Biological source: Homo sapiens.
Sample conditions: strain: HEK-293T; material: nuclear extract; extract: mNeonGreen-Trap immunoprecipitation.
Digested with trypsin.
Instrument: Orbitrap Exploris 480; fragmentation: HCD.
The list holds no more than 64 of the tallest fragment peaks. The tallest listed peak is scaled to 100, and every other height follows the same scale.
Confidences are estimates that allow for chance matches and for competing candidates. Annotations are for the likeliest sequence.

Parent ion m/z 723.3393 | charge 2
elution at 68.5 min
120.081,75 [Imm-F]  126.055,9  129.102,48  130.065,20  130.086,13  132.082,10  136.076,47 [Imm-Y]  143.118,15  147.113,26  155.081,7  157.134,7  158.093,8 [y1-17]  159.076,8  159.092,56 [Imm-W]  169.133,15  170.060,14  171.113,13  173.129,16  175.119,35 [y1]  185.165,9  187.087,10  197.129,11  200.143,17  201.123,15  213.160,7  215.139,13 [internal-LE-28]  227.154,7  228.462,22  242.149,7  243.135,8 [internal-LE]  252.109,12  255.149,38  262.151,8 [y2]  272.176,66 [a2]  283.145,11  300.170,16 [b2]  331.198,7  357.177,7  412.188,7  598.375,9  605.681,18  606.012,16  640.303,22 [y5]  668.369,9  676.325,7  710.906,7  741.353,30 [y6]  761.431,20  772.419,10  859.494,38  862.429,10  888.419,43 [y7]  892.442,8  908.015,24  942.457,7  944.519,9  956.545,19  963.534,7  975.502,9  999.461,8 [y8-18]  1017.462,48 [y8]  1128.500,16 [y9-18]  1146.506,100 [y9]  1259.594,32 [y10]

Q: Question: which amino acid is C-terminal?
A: Arginine (R).

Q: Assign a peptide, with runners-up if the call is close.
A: WLEEFTSQYSR - 99%